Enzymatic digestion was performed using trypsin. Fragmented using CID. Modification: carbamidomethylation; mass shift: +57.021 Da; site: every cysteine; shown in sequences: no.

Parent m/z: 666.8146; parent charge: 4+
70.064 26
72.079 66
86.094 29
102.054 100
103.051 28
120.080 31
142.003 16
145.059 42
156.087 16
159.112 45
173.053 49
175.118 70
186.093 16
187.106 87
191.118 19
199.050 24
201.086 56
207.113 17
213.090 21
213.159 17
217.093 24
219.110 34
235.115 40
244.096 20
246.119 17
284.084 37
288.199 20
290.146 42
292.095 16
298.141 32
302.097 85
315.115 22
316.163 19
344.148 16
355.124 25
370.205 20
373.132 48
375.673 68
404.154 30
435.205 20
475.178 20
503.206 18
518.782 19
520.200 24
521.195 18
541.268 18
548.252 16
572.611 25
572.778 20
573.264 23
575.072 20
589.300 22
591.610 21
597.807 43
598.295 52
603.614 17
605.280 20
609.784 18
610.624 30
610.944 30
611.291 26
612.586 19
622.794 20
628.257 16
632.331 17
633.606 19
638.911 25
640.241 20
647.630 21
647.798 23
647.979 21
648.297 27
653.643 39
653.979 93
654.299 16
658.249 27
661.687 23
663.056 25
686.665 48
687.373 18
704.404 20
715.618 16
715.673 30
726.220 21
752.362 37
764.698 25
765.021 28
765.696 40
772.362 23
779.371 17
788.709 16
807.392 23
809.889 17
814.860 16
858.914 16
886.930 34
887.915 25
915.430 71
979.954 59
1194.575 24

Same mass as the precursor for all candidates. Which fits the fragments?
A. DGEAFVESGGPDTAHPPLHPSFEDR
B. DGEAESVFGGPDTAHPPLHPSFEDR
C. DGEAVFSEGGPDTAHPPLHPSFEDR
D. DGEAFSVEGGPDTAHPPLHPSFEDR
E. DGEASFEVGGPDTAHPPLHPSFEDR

D, DGEAFSVEGGPDTAHPPLHPSFEDR.

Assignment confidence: 90%
Peak labels: 102.054 is imm(E), 302.097 is b3+, 915.430 is y17++, 175.118 is y1+, 375.673 is y6++, 72.079 is imm(V), 979.954 is y18++, 173.053 is b2+, 686.665 is y19+++, 373.132 is b4+, 597.807 is y10++, 290.146 is y2+, 145.059 is a2+, 653.643 is y18+++, 284.084 is b3-H2O+, 752.362 is y13++, 886.930 is y16++, 120.080 is imm(F), 715.673 is y20+++, 610.624 is y17+++, 86.094 is imm(L/I), 70.064 is imm(P), 572.611 is y15+++, 355.124 is b4-H2O+, 764.698 is y21+++, 520.200 is b5+, 1194.575 is y10+, 591.610 is y16+++, 435.205 is y7-H2O++, 809.889 is y14++, 548.252 is y4-H2O+